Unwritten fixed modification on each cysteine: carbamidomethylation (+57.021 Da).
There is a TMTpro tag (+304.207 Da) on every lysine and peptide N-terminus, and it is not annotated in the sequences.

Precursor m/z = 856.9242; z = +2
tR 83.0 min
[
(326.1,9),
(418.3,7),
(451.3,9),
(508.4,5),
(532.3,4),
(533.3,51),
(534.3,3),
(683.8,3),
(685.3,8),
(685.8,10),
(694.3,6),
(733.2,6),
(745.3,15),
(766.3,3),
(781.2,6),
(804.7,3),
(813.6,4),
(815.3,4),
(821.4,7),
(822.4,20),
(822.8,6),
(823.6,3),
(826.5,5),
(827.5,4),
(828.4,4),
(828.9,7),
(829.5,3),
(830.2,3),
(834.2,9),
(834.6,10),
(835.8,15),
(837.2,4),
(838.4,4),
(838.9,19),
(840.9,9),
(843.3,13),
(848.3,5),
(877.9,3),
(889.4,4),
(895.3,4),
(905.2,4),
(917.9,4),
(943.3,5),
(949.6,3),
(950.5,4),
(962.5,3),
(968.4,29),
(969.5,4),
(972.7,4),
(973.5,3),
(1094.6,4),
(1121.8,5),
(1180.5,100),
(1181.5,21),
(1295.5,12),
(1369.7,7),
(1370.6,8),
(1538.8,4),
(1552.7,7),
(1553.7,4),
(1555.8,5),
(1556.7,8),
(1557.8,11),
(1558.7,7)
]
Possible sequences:
  LDPDMAFCANVR - very strong
Monoisotopic mass: 1711.8347 Da
Precursor mass error: -0.5 ppm
Bonds covered: 6 of 11
Annotation:
| m/z | ion |
|---|---|
| 766.3 | y6 |
| 968.4 | y8 |
| 1180.5 | y10 |
| 1295.5 | y11 |
| 418.3 | b1 |
| 533.3 | b2 |
| 745.3 | b4 |
| 1094.6 | b7 |
| 1538.8 | b11 |
| 950.5 | y8-H2O |
| 534.3 | b2 M+1 |
| 969.5 | y8 M+1 |
| 1181.5 | y10 M+1 |

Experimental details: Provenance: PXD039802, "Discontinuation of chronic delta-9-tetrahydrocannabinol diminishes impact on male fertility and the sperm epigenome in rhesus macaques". Organism: Macaca mulatta. The sample: run type: fraction series; material: seminal fluid; mixed conditions: pre-THC, moderate THC, heavy THC and post-discontinuation samples plus pooled reference. The protease here was trypsin. Tandem mass spectra were obtained on Orbitrap Fusion. The fragment scans are low resolution (about ±0.5 m/z).